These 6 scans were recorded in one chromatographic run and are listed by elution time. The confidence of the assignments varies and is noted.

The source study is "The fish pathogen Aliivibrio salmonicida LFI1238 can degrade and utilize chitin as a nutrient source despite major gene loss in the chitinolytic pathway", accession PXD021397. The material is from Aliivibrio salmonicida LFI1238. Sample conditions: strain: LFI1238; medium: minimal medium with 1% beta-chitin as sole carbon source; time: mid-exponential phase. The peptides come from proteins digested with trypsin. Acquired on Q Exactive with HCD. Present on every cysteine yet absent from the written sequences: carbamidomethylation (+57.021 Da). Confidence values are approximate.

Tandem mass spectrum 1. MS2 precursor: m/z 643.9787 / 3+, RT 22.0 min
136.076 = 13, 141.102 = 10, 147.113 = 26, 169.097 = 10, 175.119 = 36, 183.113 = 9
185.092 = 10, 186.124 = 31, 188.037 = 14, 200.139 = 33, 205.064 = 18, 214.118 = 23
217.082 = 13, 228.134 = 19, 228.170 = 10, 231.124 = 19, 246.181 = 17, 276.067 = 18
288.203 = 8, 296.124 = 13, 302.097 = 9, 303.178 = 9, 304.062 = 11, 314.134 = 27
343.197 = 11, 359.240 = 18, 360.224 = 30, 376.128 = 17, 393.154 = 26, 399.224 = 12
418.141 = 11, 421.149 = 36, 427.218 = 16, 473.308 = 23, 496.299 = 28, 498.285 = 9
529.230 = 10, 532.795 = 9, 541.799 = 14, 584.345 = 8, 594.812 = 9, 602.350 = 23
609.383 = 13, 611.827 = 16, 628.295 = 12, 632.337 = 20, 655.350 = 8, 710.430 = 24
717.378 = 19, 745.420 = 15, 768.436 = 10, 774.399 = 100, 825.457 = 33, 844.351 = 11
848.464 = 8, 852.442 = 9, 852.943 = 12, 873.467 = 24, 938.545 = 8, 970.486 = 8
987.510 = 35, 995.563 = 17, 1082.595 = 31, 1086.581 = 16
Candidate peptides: none found

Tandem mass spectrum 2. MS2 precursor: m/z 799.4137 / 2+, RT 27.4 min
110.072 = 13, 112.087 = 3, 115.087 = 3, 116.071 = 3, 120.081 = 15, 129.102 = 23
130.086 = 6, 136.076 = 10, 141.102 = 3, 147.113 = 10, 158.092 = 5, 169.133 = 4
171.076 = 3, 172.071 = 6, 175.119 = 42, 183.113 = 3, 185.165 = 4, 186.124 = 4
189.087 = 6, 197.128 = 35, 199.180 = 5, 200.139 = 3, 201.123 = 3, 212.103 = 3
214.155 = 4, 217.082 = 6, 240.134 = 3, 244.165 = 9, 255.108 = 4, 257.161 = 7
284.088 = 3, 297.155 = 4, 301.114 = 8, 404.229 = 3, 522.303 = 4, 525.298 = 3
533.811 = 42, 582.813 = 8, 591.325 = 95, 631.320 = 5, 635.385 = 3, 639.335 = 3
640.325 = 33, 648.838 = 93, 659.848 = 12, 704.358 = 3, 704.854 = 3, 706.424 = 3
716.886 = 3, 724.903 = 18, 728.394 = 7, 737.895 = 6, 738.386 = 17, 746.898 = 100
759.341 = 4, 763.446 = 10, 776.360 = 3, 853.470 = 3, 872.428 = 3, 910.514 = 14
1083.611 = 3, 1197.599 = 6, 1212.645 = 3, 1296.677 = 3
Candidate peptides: unassigned

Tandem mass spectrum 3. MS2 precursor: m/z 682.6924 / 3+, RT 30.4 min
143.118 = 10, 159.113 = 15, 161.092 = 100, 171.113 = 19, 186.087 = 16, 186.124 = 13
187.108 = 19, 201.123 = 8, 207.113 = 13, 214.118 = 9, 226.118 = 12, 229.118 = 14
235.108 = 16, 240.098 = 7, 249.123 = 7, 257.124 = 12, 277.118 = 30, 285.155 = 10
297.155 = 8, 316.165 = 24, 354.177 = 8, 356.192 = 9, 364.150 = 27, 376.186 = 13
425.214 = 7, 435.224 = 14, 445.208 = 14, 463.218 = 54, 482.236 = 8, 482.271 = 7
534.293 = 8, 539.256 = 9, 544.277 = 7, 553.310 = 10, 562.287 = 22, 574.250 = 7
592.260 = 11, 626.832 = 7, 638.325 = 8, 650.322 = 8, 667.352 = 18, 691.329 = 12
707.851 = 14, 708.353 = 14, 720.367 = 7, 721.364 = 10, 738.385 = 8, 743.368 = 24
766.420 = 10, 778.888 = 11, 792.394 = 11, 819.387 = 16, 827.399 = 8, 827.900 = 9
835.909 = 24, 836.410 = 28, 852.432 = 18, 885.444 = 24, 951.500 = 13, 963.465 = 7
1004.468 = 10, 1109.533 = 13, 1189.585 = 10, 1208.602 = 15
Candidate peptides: no reliable match

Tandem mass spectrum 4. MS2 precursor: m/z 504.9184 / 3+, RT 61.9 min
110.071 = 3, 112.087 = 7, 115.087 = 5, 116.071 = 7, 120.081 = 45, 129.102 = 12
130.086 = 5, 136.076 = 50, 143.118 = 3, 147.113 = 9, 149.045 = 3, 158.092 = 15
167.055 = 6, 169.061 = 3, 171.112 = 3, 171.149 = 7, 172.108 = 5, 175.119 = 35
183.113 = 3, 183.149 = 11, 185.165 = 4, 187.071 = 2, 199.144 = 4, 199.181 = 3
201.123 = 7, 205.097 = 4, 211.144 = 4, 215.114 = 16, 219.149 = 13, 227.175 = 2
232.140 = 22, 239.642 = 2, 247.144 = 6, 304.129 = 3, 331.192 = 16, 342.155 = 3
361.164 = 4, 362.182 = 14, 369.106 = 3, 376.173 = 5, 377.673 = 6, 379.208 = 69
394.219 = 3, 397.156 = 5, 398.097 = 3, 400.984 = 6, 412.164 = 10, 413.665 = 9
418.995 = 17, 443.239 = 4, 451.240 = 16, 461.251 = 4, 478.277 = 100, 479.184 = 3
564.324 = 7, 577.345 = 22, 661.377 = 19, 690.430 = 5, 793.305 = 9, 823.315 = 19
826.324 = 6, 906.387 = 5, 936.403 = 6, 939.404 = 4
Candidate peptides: not identified

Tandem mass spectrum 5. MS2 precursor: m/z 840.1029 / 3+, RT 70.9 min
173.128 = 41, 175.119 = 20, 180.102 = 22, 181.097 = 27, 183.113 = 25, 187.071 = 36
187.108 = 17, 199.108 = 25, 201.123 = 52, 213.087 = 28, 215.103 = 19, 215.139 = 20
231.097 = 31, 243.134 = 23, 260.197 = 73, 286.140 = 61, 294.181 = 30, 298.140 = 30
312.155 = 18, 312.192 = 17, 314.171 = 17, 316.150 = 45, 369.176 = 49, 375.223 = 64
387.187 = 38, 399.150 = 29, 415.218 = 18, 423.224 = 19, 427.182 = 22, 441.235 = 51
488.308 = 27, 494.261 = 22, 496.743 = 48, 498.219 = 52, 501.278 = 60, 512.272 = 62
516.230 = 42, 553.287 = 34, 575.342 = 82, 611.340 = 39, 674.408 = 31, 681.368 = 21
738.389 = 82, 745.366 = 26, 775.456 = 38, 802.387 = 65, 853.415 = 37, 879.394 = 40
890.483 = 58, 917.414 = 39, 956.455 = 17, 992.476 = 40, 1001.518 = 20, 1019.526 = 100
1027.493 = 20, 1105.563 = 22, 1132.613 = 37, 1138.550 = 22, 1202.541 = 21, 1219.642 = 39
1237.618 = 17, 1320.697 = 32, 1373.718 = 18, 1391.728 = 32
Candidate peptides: {"ADVTEPTIEAVATSIEDTVSIDIK as its M+1 isotope": "90%"}
Peak assignments: int. VT-CO 173.13 | int. PT-H2O 181.10 | int. VT-H2O 183.11 | b2 187.07 | int. VS 187.11 | int. PT 199.11 | int. VT 201.12 | int. TE-H2O 213.09 | int. DV 215.10 | int. TI 215.14 | int. TE 231.10 | int. IE 243.13 | y2 260.20 | b3 286.14 | int. PTI-H2O 294.18 | int. DVT-H2O 298.14 | int. PTI 312.19 | int. IEA 314.17 | int. DVT 316.15 | b4-H2O 369.18 | y3 375.22 | b4 387.19 | int. TIEA 415.22 | int. EPTI 441.24 | y4 488.31 | b5-H2O 498.22 | int. PTIEA 512.27 | b5 516.23 | y5 575.34 | int. PTIEAV 611.34 | y6 674.41 | y7 775.46 | y8 890.48 | b9 956.46 | y9 1019.53 | b10 1027.49 | y10 1132.61 | y11 1219.64 | y12 1320.70 | y13-H2O 1373.72 | y13 1391.73

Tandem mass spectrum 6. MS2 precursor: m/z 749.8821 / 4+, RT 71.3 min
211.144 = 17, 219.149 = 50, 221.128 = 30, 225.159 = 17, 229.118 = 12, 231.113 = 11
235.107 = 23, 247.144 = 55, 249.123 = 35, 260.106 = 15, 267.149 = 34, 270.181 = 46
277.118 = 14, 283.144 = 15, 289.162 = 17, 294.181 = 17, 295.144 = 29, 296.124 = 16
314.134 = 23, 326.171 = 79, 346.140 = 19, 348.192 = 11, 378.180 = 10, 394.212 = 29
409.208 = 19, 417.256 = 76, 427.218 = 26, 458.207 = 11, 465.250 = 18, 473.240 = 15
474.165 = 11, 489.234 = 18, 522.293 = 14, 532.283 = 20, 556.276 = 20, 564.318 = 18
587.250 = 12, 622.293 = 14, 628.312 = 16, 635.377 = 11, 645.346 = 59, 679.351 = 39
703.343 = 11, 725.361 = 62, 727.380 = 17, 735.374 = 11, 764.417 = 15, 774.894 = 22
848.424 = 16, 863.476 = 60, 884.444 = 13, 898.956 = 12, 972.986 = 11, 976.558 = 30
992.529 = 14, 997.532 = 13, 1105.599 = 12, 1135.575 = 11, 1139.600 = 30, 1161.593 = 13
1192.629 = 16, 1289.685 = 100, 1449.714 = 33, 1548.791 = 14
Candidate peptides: unknown
Seems to contain ions of: SAGSIQPGSVLIFEVELLDFK, charge 3, m/z 750.41; its peaks: y2 294.18 | y3 409.21 | y4 522.29 | y5 635.38 | y6 764.42 | b10 884.44 | y8 992.53 | b11 997.53 | y9 1139.60